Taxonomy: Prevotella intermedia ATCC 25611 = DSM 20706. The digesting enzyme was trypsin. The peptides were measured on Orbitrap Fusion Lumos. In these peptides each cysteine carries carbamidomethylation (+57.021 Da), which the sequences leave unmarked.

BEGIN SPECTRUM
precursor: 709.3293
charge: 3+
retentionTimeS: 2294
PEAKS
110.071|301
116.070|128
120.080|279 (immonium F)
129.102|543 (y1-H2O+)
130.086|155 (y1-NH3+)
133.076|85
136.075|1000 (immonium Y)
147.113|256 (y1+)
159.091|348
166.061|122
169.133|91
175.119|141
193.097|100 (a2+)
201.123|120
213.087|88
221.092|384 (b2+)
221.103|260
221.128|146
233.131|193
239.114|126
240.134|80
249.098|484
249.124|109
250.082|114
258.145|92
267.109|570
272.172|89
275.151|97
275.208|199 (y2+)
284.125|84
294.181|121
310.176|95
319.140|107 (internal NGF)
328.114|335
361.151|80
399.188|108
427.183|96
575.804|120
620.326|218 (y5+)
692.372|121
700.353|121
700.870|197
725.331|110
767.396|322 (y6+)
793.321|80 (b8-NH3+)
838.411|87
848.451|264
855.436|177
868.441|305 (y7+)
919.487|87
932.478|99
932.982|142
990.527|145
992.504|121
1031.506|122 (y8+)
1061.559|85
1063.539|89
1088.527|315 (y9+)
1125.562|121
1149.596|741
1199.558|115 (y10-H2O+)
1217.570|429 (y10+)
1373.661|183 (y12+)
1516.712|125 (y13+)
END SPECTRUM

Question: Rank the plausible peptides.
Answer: YGANGFE[Methyl]GVEGYTFTEDKK
Estimated probability: 90%

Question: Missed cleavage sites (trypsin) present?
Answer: Yes, 1; the enzyme did not cut after K18.

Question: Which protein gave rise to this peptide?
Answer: Chitobiase (CTM50_11800, A0A2D3NG06), residues 89 to 107.